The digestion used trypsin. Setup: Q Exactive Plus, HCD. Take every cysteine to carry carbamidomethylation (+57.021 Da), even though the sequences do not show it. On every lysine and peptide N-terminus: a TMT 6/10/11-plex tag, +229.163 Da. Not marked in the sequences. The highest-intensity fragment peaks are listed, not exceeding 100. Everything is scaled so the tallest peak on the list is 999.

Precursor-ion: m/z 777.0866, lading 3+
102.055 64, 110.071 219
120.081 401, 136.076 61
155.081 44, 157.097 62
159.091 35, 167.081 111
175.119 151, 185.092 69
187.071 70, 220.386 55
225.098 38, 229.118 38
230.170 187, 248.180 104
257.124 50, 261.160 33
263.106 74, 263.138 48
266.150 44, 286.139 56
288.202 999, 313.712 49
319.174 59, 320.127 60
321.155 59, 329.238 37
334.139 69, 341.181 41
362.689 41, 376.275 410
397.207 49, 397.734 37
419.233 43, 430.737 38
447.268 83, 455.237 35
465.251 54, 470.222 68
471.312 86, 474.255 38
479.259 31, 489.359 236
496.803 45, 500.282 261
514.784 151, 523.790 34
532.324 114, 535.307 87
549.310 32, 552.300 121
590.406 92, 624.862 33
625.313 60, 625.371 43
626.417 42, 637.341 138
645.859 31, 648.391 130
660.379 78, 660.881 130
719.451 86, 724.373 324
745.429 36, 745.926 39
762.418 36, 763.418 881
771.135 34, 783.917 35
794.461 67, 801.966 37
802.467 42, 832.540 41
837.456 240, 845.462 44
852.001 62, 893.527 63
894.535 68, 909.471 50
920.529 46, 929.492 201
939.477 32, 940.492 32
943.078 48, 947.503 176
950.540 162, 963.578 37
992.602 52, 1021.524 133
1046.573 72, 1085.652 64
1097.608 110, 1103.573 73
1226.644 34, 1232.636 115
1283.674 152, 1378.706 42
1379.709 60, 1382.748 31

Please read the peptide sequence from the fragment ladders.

Precursor: m/z 777.0866; charge: 3+; neutral mass: 2328.238 Da.

We read the y series from the C-terminus, starting from water plus a proton (19.018):
y1 175.119: +156.101 = R
y2 288.202: +113.083 = L/I
y4 500.282: +212.080 = perhaps D + P (order unknown)
y5 637.341: +137.059 = H
y6 724.373: +87.032 = S
y7 837.456: +113.083 = L/I
y8 950.540: +113.084 = L/I
y9 1097.608: +147.068 = F
y10 1226.644: +129.036 = E
y11 1283.674: +57.030 = G
y12 1382.748: +99.074 = V
End of the y ladder to MH+: 946.50 = a stretch of undetermined residues

Stepping through the b ions from the N-terminus, beginning from a proton (1.007):
b ion 535.307: +534.300 = a stretch of undetermined residues
b ion 648.391: +113.084 = L/I
b ion 763.418: +115.027 = D
b ion 947.503: +184.085 = perhaps P + S (order unknown)
b ion 1046.573: +99.070 = V
b ion 1232.636: +186.063 = perhaps W, or A + D, or E + G (order unknown)
b ion 1379.709: +147.073 = F

Result: (534.300 Da)LD(184.085 Da)VGEFLLSH(212.080 Da)LR, incomplete where a mass is shown. L stands for leucine or isoleucine, which have the same mass.

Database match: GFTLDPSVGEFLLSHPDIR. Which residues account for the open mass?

- [+229.1629]-GFT: calculated 534.300, observed 534.300
- PS: calculated 184.085, observed 184.085
- PD: calculated 212.080, observed 212.080
Total: 2328.232 Da calculated, 2328.238 Da from the precursor.

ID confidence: high
Assignments: 102.055 [imm E]; 110.071 [imm H]; 120.081 [imm F]; 157.097 [internal-VG]; 167.081 [internal-PS-H2O]; 175.119 [y1+]; 185.092 [internal-PS]; 187.071 [internal-GE]; 225.098 [internal-SH]; 229.118 [internal-LD]; 230.170 [whole tag]; 261.160 [internal-FL]; 286.139 [internal-VGE]; 288.202 [y2+]; 319.174 [y5++]; 334.139 [internal-GEF]; 341.181 [internal-PSVG]; 362.689 [y6++]; 419.233 [y7++]; 470.222 [internal-PSVGE]; 500.282 [y4+]; 535.307 [b3+]; 549.310 [y9++]; 637.341 [y5+]; 648.391 [b4+]; 724.373 [y6+]; 763.418 [b5+]; 783.917 [y14++]; 837.456 [y7+]; 929.492 [b7-H2O+]; 947.503 [b7+]; 950.540 [y8+]; 1021.524 [b17++]; 1046.573 [b8+]; 1097.608 [y9+]; 1226.644 [y10+]; 1232.636 [b10+]; 1283.674 [y11+]; 1379.709 [b11+]; 1382.748 [y12+]